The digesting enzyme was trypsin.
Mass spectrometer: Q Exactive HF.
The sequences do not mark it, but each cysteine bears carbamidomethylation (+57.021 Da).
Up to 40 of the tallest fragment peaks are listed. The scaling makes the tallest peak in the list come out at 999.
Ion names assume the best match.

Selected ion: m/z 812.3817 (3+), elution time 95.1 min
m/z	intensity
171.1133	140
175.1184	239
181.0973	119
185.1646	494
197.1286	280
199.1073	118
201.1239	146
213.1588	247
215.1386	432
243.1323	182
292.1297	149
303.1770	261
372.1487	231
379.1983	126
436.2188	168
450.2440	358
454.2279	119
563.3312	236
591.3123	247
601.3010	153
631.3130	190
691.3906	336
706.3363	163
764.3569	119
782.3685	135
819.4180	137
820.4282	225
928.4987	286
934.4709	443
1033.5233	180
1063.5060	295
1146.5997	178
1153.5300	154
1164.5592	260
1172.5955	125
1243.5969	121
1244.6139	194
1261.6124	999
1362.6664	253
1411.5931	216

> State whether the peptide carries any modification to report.
The answer is no.

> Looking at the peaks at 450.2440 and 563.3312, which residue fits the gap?
gap=113.0872; residue=leucine or isoleucine (L/I); residue mass=113.0841

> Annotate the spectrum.
175.12 = y1 | 303.18 = y3 | 450.24 = y4 | 563.33 = y5 | 691.39 = y6 | 820.43 = y7 | 934.47 = y8 | 1063.51 = y9 | 1164.56 = y10 | 1261.61 = y11 | 631.31 = y11 2+ | 1362.67 = y12 | 243.13 = b2 | 782.37 = b7 | 1243.60 = y11-H2O | 454.23 = b5-H2O | 601.30 = b6-H2O | 764.36 = b7-H2O | 215.14 = a2 | 171.11 = int TP-CO | 181.10 = int TP-H2O | 199.11 = int TP | 292.13 = int YQ | 372.15 = int NEQ

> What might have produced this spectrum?
ELATGFYYQTPTENEQLFGAR, high

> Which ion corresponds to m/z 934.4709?
At m/z 934.4709 the ion is y8, which denotes the last 8 residues (NEQLFGAR), charge 1+.

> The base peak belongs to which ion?
m/z 1261.6124 = y11; the last 11 residues (PTENEQLFGAR), charge 1+.

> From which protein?
U32 family peptidase (IGS65_004260, A0AAX1K4W6), residues 301 to 321 (not unique: other genes encoding it, 1).

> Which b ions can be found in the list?
b2 and b7.